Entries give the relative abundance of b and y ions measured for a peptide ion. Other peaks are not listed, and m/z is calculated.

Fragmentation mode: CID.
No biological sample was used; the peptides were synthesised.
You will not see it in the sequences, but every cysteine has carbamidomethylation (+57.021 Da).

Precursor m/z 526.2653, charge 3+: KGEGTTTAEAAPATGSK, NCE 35
280.66 24 y6++
291.17 2 y3
315.17 1 b3
316.17 5 y7++
351.69 3 y8++
373.69 3 b8++
392.21 4 y4
416.21 6 y9++
438.21 17 b9++
451.73 5 y10++
463.25 3 y5
473.73 56 b10++
502.26 4 y11++
509.25 81 b11++
557.77 1 b12++
560.30 100 y6
574.28 1 b6
593.29 3 b13++
631.34 24 y7
631.81 9 y14++
643.81 3 b14++
672.33 2 b15++
675.33 7 b7
696.34 2 y15++
702.38 19 y8
715.84 5 b16++
724.85 2 y16++
746.37 8 b8
831.42 6 y9
875.41 6 b9
946.45 5 b10
1017.48 7 b11

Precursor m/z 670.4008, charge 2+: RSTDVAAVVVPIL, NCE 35
245.19 1 y2
342.24 50 y3
400.72 2 b8++
441.31 15 y4
450.25 10 b9++
499.79 17 b10++
540.38 8 y5
548.31 8 b11++
604.85 12 b12++
630.32 1 b6
639.44 3 y6
701.36 5 b7
800.43 18 b8
899.49 23 b9
998.56 100 b10

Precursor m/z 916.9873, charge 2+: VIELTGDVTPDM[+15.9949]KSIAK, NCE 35
331.23 3 y3
342.20 18 b3
418.27 12 y4
455.29 8 b4
503.77 4 y9++
546.36 8 y5
553.30 4 y10++
556.33 14 b5
610.81 2 y11++
613.36 4 b6
639.32 9 y12++
689.85 12 y13++
693.40 39 y6
708.36 1 b13++
728.38 35 b7
746.39 36 y14++
808.42 7 y7
810.91 33 y15++
827.45 35 b8
843.93 6 b16++
867.45 10 y16++
905.48 89 y8
928.50 15 b9
1006.52 100 y9
1105.59 55 y10
1140.58 9 b11
1220.62 18 y11
1277.64 68 y12
1287.61 3 b12
1378.69 40 y13
1415.71 2 b13
1491.77 9 y14
1502.74 4 b14
1615.82 16 b15
1620.81 4 y15
1686.86 9 b16

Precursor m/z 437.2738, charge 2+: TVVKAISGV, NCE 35
175.11 2 y2
201.12 32 b2
262.14 7 y3
300.19 4 b3
378.73 1 b8++
428.29 6 b4
446.26 1 y5
574.36 8 y6
612.41 11 b6
673.42 100 y7
699.44 4 b7
756.46 4 b8

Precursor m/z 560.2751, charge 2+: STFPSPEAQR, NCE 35
189.09 1 b2
300.66 1 y5++
303.18 1 y2
336.16 7 b3
374.21 2 y3
392.70 42 y7++
433.21 2 b4
466.24 91 y8++
516.76 2 y9++
520.24 4 b5
600.31 10 y5
687.34 5 y6
784.39 100 y7
931.46 6 y8
945.43 2 b9